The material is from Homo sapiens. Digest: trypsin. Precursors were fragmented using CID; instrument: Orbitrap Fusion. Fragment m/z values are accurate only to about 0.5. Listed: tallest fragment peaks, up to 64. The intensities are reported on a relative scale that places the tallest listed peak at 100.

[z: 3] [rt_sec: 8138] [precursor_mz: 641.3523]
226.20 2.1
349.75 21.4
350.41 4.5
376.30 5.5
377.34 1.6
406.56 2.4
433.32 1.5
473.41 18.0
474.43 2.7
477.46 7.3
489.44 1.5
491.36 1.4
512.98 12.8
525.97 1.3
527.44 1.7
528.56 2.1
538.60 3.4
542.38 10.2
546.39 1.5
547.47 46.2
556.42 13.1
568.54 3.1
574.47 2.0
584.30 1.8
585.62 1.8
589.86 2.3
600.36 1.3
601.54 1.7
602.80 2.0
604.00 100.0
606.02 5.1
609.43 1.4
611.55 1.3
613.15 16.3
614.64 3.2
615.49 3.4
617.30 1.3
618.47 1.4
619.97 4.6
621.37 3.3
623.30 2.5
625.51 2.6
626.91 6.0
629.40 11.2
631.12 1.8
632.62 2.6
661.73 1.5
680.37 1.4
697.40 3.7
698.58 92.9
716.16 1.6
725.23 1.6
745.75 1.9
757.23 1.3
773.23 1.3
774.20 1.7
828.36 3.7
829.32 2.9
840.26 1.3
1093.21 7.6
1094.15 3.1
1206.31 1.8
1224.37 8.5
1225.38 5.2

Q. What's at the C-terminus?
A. Lysine, i.e. K.

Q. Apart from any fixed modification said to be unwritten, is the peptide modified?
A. Yes. To be listed: a TMT 6/10/11-plex tag on the N-terminus, carbamidomethylation on C1 and a TMT 6/10/11-plex tag on K13.

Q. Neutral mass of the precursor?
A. 1921.035 Da, from (m/z − 1.00728) × 3.

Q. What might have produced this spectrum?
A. [+229.1629]-C[+57.0215]SSEFLASLPQPK[+229.1629]
Confidence in the match: 99%

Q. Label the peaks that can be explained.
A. 349.75 -> y4++, 376.30 -> y1, 377.34 -> y1 isotope, 406.56 -> y5++, 473.41 -> y2, 474.43 -> y2 isotope, 512.98 -> b7++, 547.47 -> b8-H2O++, 556.42 -> b8++, 604.00 -> b9-H2O++, 613.15 -> b9++, 615.49 -> y9++, 698.58 -> y4

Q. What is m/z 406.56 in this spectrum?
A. mz=406.56; ion=y5++; description=the last 5 residues (LPQPK), charge 2+